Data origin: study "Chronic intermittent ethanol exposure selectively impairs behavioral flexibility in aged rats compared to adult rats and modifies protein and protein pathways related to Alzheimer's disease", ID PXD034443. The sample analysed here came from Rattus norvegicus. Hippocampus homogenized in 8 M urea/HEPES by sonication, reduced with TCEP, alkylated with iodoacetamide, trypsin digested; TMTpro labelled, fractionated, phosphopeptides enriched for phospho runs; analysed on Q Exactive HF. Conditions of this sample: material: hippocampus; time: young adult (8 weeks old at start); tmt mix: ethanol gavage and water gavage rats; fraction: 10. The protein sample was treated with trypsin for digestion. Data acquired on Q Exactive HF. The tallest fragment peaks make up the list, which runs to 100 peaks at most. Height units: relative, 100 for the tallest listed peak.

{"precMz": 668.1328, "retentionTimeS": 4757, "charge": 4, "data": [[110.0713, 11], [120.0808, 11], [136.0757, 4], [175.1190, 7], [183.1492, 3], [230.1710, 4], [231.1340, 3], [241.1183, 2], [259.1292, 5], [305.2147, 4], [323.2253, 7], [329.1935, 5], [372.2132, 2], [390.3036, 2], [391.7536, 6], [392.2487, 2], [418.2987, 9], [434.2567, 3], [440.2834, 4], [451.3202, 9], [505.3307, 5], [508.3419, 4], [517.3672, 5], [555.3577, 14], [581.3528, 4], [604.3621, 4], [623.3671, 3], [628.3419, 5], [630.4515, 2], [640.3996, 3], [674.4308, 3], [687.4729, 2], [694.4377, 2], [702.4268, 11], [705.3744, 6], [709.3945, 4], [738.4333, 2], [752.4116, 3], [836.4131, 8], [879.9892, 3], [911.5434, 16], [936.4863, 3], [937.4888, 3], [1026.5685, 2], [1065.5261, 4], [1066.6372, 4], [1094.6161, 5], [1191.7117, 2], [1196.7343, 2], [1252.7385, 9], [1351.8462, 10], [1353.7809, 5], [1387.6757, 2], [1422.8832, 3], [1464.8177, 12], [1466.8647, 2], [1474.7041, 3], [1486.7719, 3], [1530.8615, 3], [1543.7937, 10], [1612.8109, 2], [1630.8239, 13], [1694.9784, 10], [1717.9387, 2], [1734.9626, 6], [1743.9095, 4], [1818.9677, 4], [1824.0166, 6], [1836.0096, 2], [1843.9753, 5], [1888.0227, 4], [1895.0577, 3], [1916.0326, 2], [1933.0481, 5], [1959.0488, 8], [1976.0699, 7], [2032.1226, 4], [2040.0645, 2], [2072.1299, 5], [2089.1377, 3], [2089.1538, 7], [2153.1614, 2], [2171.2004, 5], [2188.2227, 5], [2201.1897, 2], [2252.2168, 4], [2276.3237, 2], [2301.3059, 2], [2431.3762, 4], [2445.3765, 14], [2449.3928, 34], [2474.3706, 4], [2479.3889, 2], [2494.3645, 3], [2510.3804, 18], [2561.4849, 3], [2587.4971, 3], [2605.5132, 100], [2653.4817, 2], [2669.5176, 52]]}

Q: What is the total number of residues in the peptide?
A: The peptide has 21 residues.

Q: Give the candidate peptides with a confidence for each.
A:
1. (+304.21)-LVIGM(+15.99)TNRPDLIDEALLRPGR [very high, 99%]

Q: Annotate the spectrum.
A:
y1: 175.12
y3: 329.19
y7^2: 391.75
y8: 911.54
y9: 1026.57
y11: 1252.74
y13: 1464.82
y15: 1734.96
y16: 1836.01
y18: 2040.06
y19: 2153.16
y20: 2252.22
b1: 418.30
b2: 517.37
b3: 630.45
b4: 687.47
b10^2: 709.39
b11: 1530.86
b13^2: 879.99
b14: 1888.02
b15: 1959.05
b16: 2072.13
y5-NH3: 581.35
y6-NH3: 694.44
y15-NH3: 1717.94
y16-NH3: 1818.97
y18-CH4SO: 1976.07
y19-CH4SO: 2089.15
y20-CH4SO: 2188.22
b10-CH4SO: 1353.78
b11-CH4SO: 1466.86
b13-CH4SO: 1694.98
b14-CH4SO: 1824.02
b15-CH4SO: 1895.06
a1: 390.30
precursor: 2669.52
whole tag: 305.21

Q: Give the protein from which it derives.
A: Vesicle-fusing ATPase (Nsf, Q9QUL6), residues 368 to 388; it is shared, with other genes numbering 1.

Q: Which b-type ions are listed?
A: b1, b2, b3, b4, b10, b11, b13, b14, b15 and b16.

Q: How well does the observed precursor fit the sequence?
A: The deviation from the calculated m/z of 668.1328 is +0.1 ppm.

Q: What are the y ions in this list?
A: y1, y3, y7, y8, y9, y11, y13, y15, y16, y18, y19 and y20.